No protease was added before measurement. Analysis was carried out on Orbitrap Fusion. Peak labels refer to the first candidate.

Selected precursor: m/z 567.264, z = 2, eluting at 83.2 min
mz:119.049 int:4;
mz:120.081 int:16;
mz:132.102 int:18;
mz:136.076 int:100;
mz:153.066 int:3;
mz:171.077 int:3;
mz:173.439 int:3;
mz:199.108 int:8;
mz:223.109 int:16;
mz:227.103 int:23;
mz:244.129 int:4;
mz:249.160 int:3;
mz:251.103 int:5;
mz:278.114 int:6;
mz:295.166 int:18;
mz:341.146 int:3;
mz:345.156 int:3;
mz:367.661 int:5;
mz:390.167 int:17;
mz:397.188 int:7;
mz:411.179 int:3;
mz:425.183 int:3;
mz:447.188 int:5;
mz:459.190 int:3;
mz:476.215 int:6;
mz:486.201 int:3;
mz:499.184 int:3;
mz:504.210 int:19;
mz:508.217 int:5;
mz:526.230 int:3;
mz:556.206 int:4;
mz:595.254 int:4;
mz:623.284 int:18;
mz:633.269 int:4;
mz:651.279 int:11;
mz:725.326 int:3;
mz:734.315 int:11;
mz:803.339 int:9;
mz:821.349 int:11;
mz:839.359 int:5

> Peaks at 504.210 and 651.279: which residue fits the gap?
The gap amounts to 147.069; the matching residue is phenylalanine (F) at residue mass 147.068.

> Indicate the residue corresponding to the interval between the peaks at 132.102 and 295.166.
They sit 163.064 apart, and that matches tyrosine (Y) (residue mass 163.063).

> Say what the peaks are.
| m/z | ion |
|---|---|
| 136.076 | Imm-Y |
| 227.103 | b2 |
| 504.210 | b5 |
| 132.102 | y1 |
| 623.284 | a6 |
| 295.166 | y2 |
| 390.167 | b3 |
| 223.109 | int SY-28 |
| 120.081 | Imm-F |
| 651.279 | b6 |
| 734.315 | b7-18 |
| 821.349 | b8-18 |
| 199.108 | a2 |
| 476.215 | a5 |
| 278.114 | int YGG |
| 839.359 | b8 |
| 447.188 | b4 |
| 251.103 | int SY |
| 633.269 | b6-18 |
| 486.201 | b5-18 |
| 425.183 | int YGGF |

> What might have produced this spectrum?
PEYGGFTSYI
Confidence: 99%

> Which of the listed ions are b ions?
b2, b3, b4, b5, b6 and b8.

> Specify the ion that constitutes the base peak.
The peak at m/z 136.076 is Imm-Y: the immonium ion of tyrosine.

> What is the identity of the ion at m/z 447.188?
Identity of m/z 447.188: b4 - the first 4 residues (PEYG), charge 1+.